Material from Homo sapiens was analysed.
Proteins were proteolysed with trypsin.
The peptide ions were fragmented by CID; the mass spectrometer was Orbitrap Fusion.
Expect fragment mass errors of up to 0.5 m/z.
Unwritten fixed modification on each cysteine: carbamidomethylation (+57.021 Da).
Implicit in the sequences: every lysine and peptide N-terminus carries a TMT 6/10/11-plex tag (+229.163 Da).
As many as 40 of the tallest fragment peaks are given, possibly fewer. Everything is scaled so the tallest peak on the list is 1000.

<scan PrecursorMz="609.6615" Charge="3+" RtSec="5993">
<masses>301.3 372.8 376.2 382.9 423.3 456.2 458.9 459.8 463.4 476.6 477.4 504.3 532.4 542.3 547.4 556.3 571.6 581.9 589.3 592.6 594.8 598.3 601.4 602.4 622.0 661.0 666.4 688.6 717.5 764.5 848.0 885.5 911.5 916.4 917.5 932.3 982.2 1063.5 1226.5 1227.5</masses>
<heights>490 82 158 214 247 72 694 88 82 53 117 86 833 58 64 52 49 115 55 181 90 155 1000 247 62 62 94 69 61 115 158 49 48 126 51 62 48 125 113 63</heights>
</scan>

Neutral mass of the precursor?
The m/z less the proton mass (1.00728), all multiplied by 3, is 1825.963 Da.

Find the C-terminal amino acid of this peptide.
K, lysine.

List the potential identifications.
EDTAQAAFYPQK
Probability correct: 99%

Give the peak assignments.
376.2 is y1, 504.3 is y2, 601.4 is y3, 301.3 is y3^2, 764.5 is y4, 382.9 is y4^2, 911.5 is y5, 423.3 is b6^2, 916.4 is b7, 458.9 is b7^2, 1063.5 is b8, 532.4 is b8^2, 1226.5 is b9, 717.5 is b11-H2O^2, 602.4 is y3 isotope, 917.5 is b7 isotope, 1227.5 is b9 isotope

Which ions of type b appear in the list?
b6, b7, b8 and b9.